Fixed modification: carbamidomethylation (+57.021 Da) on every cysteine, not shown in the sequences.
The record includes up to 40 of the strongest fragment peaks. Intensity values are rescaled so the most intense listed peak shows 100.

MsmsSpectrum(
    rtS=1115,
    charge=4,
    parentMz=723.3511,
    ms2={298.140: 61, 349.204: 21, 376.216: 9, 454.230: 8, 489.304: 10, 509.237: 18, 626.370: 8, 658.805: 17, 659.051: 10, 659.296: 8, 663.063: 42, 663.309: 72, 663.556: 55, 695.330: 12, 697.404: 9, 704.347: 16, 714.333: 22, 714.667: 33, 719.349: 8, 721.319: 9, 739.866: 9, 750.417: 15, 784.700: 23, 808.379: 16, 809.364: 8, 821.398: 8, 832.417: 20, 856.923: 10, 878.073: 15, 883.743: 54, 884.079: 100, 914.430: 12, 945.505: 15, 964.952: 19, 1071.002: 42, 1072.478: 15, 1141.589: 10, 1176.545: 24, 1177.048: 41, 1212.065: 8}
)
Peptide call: LKPEAPNPDTDAYAHESELDAHLQTK
Estimated probability: 0.99
Competing matches: none
Modified residues: none
Molecular formula: C125H192N34O45
Monoisotopic mass: 2889.3781 Da
Bonds covered: 15 of 25
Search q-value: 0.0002
Protein's organism: Myxococcus xanthus
Precursor neutral mass: 2889.375 Da
Order not fixed by the main ion series: L1-K2, P3-E4, P6-N7, P8-D9, H15-E16, S17-D20, Q24-K26
Annotation:
298.140  PEA internal
349.204  y6 2+
376.216  y3
489.304  y4
509.237  PEAPN internal
626.370  y5
663.063  y24 4+
663.309  y24 4+ M+1
663.556  y24 4+ M+2
697.404  y6
704.347  y12 2+
714.333  y19 3+
714.667  y19 3+ M+1
739.866  y13 2+
750.417  b7
784.700  y21 3+
808.379  y22 3+
821.398  y14 2+
856.923  y15 2+
883.743  y24 3+
884.079  y24 3+ M+1
914.430  y16 2+
964.952  y17 2+
1071.002  y19 2+
1141.589  y10
1176.545  y21 2+
1177.048  y21 2+ M+1
1212.065  y22 2+

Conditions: Sampled organism(s): Myxococcus xanthus DK 1622. The sample: strain: DK1622 background; material: cells. The protease here was trypsin. Acquired on Orbitrap Exploris 480 with HCD.